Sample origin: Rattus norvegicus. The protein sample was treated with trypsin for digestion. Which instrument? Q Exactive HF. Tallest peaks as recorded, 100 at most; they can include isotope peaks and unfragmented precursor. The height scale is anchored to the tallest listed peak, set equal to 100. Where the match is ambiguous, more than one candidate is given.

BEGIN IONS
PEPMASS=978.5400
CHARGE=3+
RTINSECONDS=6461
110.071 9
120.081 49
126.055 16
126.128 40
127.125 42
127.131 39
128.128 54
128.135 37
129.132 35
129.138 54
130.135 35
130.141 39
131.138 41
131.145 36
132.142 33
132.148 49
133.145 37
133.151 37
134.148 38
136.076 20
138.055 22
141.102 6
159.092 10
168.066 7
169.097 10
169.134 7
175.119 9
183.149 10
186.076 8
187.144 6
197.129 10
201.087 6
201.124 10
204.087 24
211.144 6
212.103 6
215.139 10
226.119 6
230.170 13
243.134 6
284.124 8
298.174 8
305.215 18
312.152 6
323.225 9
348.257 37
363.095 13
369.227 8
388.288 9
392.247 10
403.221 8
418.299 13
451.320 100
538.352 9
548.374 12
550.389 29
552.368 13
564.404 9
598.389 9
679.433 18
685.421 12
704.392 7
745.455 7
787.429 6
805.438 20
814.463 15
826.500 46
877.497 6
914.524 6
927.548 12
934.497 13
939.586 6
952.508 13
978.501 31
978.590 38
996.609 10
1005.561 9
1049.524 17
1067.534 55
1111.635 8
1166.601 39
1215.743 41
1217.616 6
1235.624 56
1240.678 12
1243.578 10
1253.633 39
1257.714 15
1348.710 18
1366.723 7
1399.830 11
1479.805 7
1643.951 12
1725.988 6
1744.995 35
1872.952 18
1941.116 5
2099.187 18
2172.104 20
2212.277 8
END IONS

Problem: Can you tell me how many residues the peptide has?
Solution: 22 residues.

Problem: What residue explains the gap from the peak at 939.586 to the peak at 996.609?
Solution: The observed gap, 57.023, agrees with the residue mass of glycine (G), 57.021.

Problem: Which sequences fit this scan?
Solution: [TMTpro]-DLGGGTFDVSILTIEDGIFEVK[TMTpro]
Certainty: confident

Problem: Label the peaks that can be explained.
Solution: 120.081 F immonium; 126.128 reporter; 127.125 reporter; 127.131 reporter; 128.128 reporter; 128.135 reporter; 129.132 reporter; 129.138 reporter; 130.135 reporter; 130.141 reporter; 131.138 reporter; 131.145 reporter; 132.142 reporter; 132.148 reporter; 133.145 reporter; 133.151 reporter; 134.148 reporter; 187.144 int(LT-28); 197.129 int(LT-18); 201.124 int(SI); 215.139 int(LT); 243.134 int(IE); 305.215 cleaved tag; 392.247 a1; 451.320 y1; 550.389 y2; 679.433 y3; 704.392 b5; 787.429 b6-18; 805.438 b6; 826.500 y4; 934.497 b7-18; 939.586 y5; 952.508 b7; 996.609 y6; 1049.524 b8-18; 1067.534 b8; 1111.635 y7; 1166.601 b9; 1235.624 b10-18; 1240.678 y8; 1253.633 b10; 1348.710 b11-18; 1366.723 b11; 1479.805 b12

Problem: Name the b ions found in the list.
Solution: b5, b6, b7, b8, b9, b10, b11 and b12.

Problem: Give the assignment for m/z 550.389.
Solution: The m/z 550.389 peak is y2, meaning the last 2 residues (VK), charge 1+.

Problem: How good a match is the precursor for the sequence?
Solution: The theoretical m/z is 978.5383, which gives an error of +1.7 ppm.